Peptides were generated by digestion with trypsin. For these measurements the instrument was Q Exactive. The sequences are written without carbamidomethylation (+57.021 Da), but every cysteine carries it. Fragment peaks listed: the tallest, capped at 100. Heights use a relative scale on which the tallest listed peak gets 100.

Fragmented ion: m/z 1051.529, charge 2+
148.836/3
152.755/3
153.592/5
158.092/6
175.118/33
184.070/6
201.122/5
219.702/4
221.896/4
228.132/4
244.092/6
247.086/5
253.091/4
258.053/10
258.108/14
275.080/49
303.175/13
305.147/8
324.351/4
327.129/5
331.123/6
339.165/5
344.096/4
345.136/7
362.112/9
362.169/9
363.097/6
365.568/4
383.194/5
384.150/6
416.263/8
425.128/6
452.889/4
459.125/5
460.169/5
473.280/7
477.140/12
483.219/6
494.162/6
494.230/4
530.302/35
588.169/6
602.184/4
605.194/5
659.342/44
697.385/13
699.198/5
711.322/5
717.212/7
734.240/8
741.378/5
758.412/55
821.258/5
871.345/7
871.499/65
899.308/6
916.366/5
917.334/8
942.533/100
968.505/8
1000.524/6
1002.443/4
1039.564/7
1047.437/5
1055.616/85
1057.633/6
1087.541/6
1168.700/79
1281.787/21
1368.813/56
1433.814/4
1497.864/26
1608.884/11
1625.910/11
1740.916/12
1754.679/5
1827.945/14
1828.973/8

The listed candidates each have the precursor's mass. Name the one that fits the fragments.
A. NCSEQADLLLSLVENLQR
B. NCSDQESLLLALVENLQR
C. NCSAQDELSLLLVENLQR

Option B: NCSDQESLLLALVENLQR.

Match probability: 99%
Peak assignments:
- y8, 942.53
- y9, 1055.62
- y10, 1168.70
- y7, 871.50
- y12, 1368.81
- y6, 758.41
- b2, 275.08
- y5, 659.34
- y4, 530.30
- y1, 175.12
- y13, 1497.86
- y11, 1281.79
- y16, 1827.95
- internal QE, 258.11
- y2, 303.18
- b4, 477.14
- y15, 1740.92
- y14, 1625.91
- y14-NH3, 1608.88
- b2-NH3, 258.05
- b3, 362.11
- b6, 734.24
- b8-NH3, 917.33
- y3, 416.26
- b6-NH3, 717.21
- b5-NH3, 588.17
- internal DQ, 244.09
- internal CSD, 363.10
- y1-NH3, 158.09
- internal SDQ, 331.12
- b9, 1047.44
- a2, 247.09
- y6-NH3, 741.38
- b5, 605.19
- b7, 821.26
- internal SL, 201.12
- b4-H2O, 459.13
- internal SDQE, 460.17
- internal NL, 228.13
- b3-H2O, 344.10